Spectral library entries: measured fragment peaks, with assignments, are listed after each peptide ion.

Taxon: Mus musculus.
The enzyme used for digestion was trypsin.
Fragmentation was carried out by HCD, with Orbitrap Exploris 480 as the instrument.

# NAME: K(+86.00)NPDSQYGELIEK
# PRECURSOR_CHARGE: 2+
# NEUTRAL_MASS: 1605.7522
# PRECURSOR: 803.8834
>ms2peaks
112.076		0.025
114.092		0.023
126.091		0.735
129.102		0.066 "y1-H2O"
130.087		0.044 "y1-NH3"
133.065		0.017
142.073		0.036
142.183		0.017
143.118		0.132
147.113		0.103 "y1"
154.087		0.041
170.063		0.024
170.081		0.432
185.093		0.047 "PD-CO internal"
187.074		0.018 "GE internal"
187.108		0.083 "a1"
198.125		0.026
212.104		0.018 "NP internal"
213.087		0.084 "PD internal"
226.119		0.030
240.134		0.430
240.165		0.020
243.140		0.019
257.162		0.035
258.144		0.080 "y2-H2O"
268.129		0.179
276.155		0.160 "y2"
284.124		0.254
284.163		0.017
285.157		0.352
289.188		0.020
300.120		0.052 "PDS internal"
300.158		0.027 "GEL internal"
301.152		0.020 "a2"
304.166		0.050
312.120		0.075 "b2-NH3"
317.147		0.016
329.145		0.217 "b2"
350.134		0.021 "YGE internal"
388.257		0.027
389.240		0.094 "y3"
410.165		0.044
417.252		0.035
428.178		0.083 "PDSQ internal"
461.171		0.017
463.220		0.040 "YGEL internal"
480.209		0.034
502.324		0.105 "y4"
516.320		0.026
553.192		0.021
559.329		0.017
563.249		0.031
567.241		0.023
574.243		0.022
587.355		0.031
591.242		0.076 "PDSQY internal"
592.256		0.029
630.813		0.036 "y11-H2O^2"
631.338		0.038
639.814		0.265 "y11^2"
677.297		0.016
678.309		0.023
688.391		0.267 "y6"
696.837		0.025 "y12^2"
704.356		0.016
705.338		0.018
749.321		0.020
759.299		0.026
760.297		0.032
773.380		0.029
777.306		0.094
793.348		0.019
851.246		0.019
851.451		0.267 "y7"
862.402		0.044
872.387		0.040
873.371		0.046
874.358		0.017
875.385		0.019
890.389		0.167
962.490		0.062 "y8-NH3"
975.480		0.027
979.502		0.069 "y8"
980.520		0.029
985.470		0.030
1003.471		0.093
1048.530		0.017 "y9-H2O"
1066.543		0.282 "y9"
1132.516		0.058
1163.572		0.018
1164.560		0.022
1181.570		0.179 "y10"
1260.607		0.067 "y11-H2O"
1278.231		0.017
1278.340		0.018
1278.624		1.000 "y11"
1375.636		0.020 "y12-NH3"
1385.648		0.019
1392.666		0.049 "y12"
1403.634		0.079
$$$$
Match probability: 99%

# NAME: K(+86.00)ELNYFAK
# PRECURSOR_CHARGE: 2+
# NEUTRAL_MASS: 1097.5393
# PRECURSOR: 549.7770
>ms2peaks
110.071		0.568
111.081		0.112
120.081		0.888 "immonium F"
121.101		0.111
123.081		0.227
125.097		0.104
126.091		1.000
127.087		0.233
129.103		0.531 "y1-H2O"
130.066		0.109
130.087		0.186 "y1-NH3"
131.108		0.396
133.044		0.208
133.065		0.247
133.086		0.350
135.123		0.408
136.076		0.736 "immonium Y"
136.107		0.161
141.066		0.099
143.071		0.154
143.118		0.143
147.113		0.209 "y1"
149.045		0.104
153.133		0.168
155.083		0.199
157.134		0.540
167.056		0.110
170.081		0.373
173.129		0.157
175.101		0.126
175.120		0.444
185.129		0.246
195.086		0.093
200.140		0.297 "y2-H2O"
201.124		0.366 "y2-NH3"
207.113		0.919
212.102		0.120
218.150		0.158 "y2"
221.086		0.248
225.044		0.191
228.135		0.201
232.076		0.095
235.108		0.185
239.095		0.291
239.121		0.099
249.162		0.207
272.162		0.245
286.143		0.126 "b4^2"
295.105		0.095
299.062		0.123
300.157		0.511
300.197		0.103
303.180		0.165
318.145		0.101
357.178		0.091
365.219		0.136 "y3"
369.122		0.125
377.019		0.090
403.219		0.116
403.712		0.100
420.225		0.105
432.222		0.205
488.308		0.351
511.280		0.115
523.267		0.214
526.247		0.107
528.279		0.143 "y4"
533.220		0.091
534.967		0.120
545.298		0.372
546.311		0.158
571.330		0.181
587.378		0.324
588.373		0.145
594.324		0.225
608.358		0.146
625.310		0.092 "y5-NH3"
632.350		0.125
636.348		0.385
638.395		0.246
642.329		0.143 "y5"
696.360		0.110
699.346		0.145
700.465		0.353
708.368		0.456
710.391		0.093
735.415		0.335
752.441		0.191
755.411		0.308 "y6"
756.426		0.154
760.406		0.132
774.480		0.190
805.425		0.229
812.426		0.115
828.510		0.229
862.441		0.596
881.482		0.107
884.462		0.103 "y7"
899.564		0.327
1059.587		0.138
$$$$
Match probability: 99%

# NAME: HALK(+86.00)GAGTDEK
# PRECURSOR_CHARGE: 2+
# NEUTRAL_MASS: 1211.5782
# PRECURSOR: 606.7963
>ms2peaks
110.071		1.000 "immonium H"
117.162		0.021
122.082		0.026
126.092		0.139
129.053		0.087
129.102		0.250 "y1-H2O"
130.087		0.157 "y1-NH3"
136.088		0.025
138.067		0.035
142.940		0.037
147.113		0.207 "y1"
149.046		0.092
154.996		0.039
155.104		0.034
157.084		0.050
164.083		0.022
164.921		0.025
167.055		0.139
175.119		0.020
181.109		0.365 "a2"
192.078		0.025
209.103		0.795 "b2"
209.128		0.047
221.085		0.217
225.043		0.259
239.095		0.332
239.123		0.031
240.135		0.085
256.095		0.038
258.145		0.351 "y2-H2O"
276.156		0.273 "y2"
281.054		0.039
284.198		0.063
295.102		0.050
299.062		0.134
299.171		0.035
303.567		0.021
304.176		0.199 "b3-H2O"
315.172		0.023
322.187		0.120 "b3"
327.169		0.024
339.215		0.061
351.319		0.019
355.238		0.033
359.030		0.049
391.186		0.089 "y3"
402.165		0.032
412.260		0.028
415.041		0.026
438.226		0.025
464.296		0.033
466.164		0.036
474.800		0.032
492.300		0.145
497.452		0.024
520.172		0.027
549.252		0.120 "y5"
554.260		0.025
563.799		0.052
564.293		0.043
572.270		0.049
573.282		0.029
575.800		0.086
584.803		0.485
620.372		0.129
659.306		0.051 "y7-H2O"
677.307		0.420 "y7"
685.359		0.045
760.414		0.033
778.418		0.043
829.416		0.046
847.417		0.257
857.435		0.028
875.445		0.078
893.447		0.271
942.507		0.037
943.473		0.034
960.502		0.420
994.493		0.028
1004.508		0.038
1013.533		0.029
1022.490		0.084
1031.539		0.351
$$$$
Match probability: 99%

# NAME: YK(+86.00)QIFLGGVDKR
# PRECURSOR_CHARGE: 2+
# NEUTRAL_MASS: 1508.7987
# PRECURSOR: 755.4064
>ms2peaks
110.072		0.065
111.624		0.021
119.086		0.053
120.081		0.056 "immonium F"
125.853		0.025
125.964		0.019
126.092		0.660
129.054		0.027
129.102		0.056
133.086		0.029
135.081		0.086
135.122		0.030
136.076		0.671 "immonium Y"
143.118		0.039 "LG-CO internal"
153.133		0.028
165.076		0.034
170.082		0.035
171.113		0.024 "LG internal"
175.087		0.020
175.119		0.215 "y1"
181.097		0.159
188.140		0.031
197.128		0.021
199.108		0.031
199.181		0.028
214.155		0.065 "QI-CO internal"
224.170		0.027
233.165		0.016 "IF-CO internal"
239.095		0.019
242.150		0.039 "QI internal"
261.160		0.019 "IF internal"
284.087		0.017
286.187		0.021 "y2-NH3"
289.155		0.021
299.172		0.129
302.100		0.017
303.214		0.723 "y2"
306.181		0.024
317.151		0.064
321.130		0.033
327.166		0.045
334.176		0.702
337.095		0.034
351.204		0.050
355.109		0.016
372.191		0.021
378.165		0.051 "b2"
389.220		0.033 "QIF internal"
401.213		0.015 "y3-NH3"
412.259		0.047
413.111		0.023
418.243		0.047 "y3"
419.155		0.022
440.255		0.031
441.252		0.016
457.038		0.098
462.235		0.473
475.043		0.046
506.222		0.038 "b3"
530.298		0.032
547.320		0.047
557.822		0.042 "y10-H2O^2"
558.317		0.082 "y10-NH3^2"
566.823		0.023 "y10^2"
567.330		0.026 "y10^2 M+1"
571.319		0.021
574.333		0.094 "y5"
575.322		0.119
590.287		0.017
594.326		0.023
609.304		0.019
610.314		0.029
614.324		0.030 "y6-NH3"
627.362		0.054
631.353		0.609 "y6"
634.862		0.037
635.234		0.016
651.879		0.092
659.196		0.155
677.359		0.021
694.395		0.016
712.405		0.026
721.132		0.019
722.386		0.049
724.902		0.027
727.405		0.020 "y7-NH3"
733.416		0.124
744.438		0.445 "y7"
835.470		0.018
874.478		0.042 "y8-NH3"
891.506		1.000 "y8"
896.461		0.020
987.561		0.031 "y9-NH3"
1004.591		0.587 "y9"
1114.654		0.062
1115.626		0.189 "y10-NH3"
1132.650		0.776 "y10"
1166.557		0.016
1302.751		0.018
1410.625		0.015
$$$$
Match probability: 99%